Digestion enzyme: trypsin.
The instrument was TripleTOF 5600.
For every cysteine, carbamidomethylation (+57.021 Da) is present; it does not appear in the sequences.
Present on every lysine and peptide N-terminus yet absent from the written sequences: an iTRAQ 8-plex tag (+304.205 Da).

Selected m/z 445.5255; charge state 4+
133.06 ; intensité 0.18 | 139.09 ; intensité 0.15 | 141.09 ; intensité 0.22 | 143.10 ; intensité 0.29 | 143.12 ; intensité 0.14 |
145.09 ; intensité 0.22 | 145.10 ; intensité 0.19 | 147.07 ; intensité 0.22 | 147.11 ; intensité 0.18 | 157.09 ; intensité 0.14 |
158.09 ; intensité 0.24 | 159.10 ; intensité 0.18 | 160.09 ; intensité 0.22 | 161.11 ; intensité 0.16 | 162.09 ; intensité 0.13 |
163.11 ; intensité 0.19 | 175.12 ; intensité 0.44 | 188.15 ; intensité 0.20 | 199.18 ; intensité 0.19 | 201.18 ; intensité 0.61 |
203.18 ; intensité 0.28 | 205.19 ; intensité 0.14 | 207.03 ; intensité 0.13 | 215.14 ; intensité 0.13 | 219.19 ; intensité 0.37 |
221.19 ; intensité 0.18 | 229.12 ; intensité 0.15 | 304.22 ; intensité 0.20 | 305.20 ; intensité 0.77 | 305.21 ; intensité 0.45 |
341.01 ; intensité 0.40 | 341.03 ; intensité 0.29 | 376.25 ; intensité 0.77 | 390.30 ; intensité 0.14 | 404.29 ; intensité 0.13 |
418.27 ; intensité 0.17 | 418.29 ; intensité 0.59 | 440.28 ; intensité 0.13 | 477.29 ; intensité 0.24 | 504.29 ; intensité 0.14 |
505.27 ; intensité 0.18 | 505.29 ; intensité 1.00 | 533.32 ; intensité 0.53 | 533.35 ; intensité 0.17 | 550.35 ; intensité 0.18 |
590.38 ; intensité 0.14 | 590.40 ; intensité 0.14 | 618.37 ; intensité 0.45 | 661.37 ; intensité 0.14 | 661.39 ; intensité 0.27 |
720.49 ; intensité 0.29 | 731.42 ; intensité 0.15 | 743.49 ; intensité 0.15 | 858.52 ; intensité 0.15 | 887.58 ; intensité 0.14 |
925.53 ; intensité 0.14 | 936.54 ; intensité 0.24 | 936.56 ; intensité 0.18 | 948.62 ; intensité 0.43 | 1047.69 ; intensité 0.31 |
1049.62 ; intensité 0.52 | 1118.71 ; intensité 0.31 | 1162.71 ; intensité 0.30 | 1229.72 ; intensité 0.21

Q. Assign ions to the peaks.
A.
175.12,y1
720.49,y3
418.27,y4++
948.62,y5
1047.69,y6
1118.71,y7
418.29,b1
533.32,b2
661.39,b3
158.09,y1-NH3
590.40,y2-NH3
390.30,a1
305.21,intact tag

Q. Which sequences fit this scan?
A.
- LDQAVLDLKR (confidence 90%)

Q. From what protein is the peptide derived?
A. Protein unc-45 homolog A (Unc45a, Q99KD5), residues 108 to 117.

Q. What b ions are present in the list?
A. b1, b2 and b3.

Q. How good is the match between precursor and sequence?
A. From the calculated m/z, 445.5292, an error of -8.2 ppm follows.

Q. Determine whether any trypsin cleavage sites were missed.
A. 1 in total, after K9.